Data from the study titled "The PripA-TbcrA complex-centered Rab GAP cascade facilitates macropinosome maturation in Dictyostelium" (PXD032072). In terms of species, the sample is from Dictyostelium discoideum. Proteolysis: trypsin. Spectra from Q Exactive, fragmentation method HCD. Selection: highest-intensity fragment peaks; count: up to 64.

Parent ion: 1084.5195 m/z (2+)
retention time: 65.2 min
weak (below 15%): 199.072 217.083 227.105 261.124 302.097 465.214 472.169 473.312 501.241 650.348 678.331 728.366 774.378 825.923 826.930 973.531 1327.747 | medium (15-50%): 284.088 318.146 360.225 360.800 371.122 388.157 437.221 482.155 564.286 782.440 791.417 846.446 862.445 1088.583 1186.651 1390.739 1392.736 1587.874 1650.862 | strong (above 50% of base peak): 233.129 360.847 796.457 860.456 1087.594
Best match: EGDSEPYGFVNLPE(me)M(ox)INVK
Chance of being right: 85%
Modified residues: methylation on E14 and oxidation on M15 | Monoisotopic mass: 2167.0143 Da | Error: +4.7 ppm | Explained intensity: 51% | Bond coverage: 9 of 18 | Source protein: PH domain-containing protein DDB_G0275795 (DDB_G0275795, Q1ZXL0) | Residues: 161-179 | Organism: Dictyostelium discoideum | Measured neutral mass: 2167.024 Da | Residues whose order the peaks leave open: E1-D3, S4-E5, P6-Y7, G8-F9, P13-M15, N17-K19
Ions assigned: 284.088 b3-H2O; 302.097 b3; 318.146 int PYG; 360.225 y3; 371.122 b4-H2O; 388.157 int PE(me)M(ox); 465.214 int PYGF; 473.312 y4; 501.241 int LPE(me)M(ox); 564.286 int PYGFV; 796.457 y7-CH4SO; 825.923 y14++; 860.456 y7; 973.531 y8; 1087.594 y9; 1186.651 y10; 1390.739 y12; 1650.862 y14